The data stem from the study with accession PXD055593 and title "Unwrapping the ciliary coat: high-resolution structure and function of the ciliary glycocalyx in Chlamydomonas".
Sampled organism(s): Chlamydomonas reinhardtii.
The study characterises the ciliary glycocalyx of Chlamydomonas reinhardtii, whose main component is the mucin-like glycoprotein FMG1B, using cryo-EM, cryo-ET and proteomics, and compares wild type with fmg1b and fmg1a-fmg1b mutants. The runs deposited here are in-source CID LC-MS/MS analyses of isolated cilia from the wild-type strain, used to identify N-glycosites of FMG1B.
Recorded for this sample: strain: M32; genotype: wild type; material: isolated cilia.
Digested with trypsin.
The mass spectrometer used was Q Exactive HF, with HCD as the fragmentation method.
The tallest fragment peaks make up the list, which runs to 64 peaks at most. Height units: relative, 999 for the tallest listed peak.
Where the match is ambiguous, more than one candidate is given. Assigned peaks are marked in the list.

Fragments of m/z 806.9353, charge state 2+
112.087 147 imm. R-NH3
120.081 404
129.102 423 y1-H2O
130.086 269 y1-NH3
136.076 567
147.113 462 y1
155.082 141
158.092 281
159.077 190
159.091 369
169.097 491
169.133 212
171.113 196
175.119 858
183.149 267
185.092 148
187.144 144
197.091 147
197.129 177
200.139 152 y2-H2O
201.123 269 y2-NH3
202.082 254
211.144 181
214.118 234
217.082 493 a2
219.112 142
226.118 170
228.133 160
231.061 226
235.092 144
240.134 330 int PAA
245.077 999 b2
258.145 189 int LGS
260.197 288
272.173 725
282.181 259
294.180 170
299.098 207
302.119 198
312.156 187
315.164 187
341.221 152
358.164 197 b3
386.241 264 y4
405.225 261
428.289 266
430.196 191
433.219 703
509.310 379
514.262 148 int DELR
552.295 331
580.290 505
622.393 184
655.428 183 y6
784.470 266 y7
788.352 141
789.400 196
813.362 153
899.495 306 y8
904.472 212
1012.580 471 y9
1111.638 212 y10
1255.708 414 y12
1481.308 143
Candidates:
* DELGSVLDELRPAAK, firm, 99%
Molecular formula: C69H117N19O25; Theoretical neutral mass: 1611.8468 Da; Matched intensity: 34%; Protein's organism: Chlamydomonas reinhardtii; Order taken from the database: D1-E2, G4-S5, L10-R11, P12-A14